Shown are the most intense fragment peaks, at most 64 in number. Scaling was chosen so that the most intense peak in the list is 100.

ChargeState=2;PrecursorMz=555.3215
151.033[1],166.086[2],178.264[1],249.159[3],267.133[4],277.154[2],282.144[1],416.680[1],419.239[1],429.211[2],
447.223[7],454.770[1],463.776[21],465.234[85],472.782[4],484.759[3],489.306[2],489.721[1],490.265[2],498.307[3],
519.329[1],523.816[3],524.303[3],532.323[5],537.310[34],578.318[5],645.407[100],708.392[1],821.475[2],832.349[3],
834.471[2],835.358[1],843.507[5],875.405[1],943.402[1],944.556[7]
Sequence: RYVIIPTTF
Probability correct: 0.99
Chemical formula: C54H84N12O13
Calculated mass: 1108.6281 Da
Bond coverage: 5 of 8
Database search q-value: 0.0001
Species: Homo sapiens
Measured neutral mass: 1108.628 Da
Order not fixed by the main ion series: R1-V3, P6-T7
Ions assigned:
b5 645.407
y4 465.234
b8-H2O^2 463.776
y4-H2O 447.223
b8 944.556
b4 532.323
b7 843.507
y5 578.318
b8^2 472.782
y2 267.133
y1 166.086
int. YVII 489.306
b3 419.239

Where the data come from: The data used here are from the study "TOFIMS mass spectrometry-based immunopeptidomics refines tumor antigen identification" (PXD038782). Organism: Homo sapiens. Conditions of this sample: extract: HLA ligand immunoaffinity purification; method: Orbitrap Fusion Lumos DDA. Protease digestion: not performed. Fragmented using CID.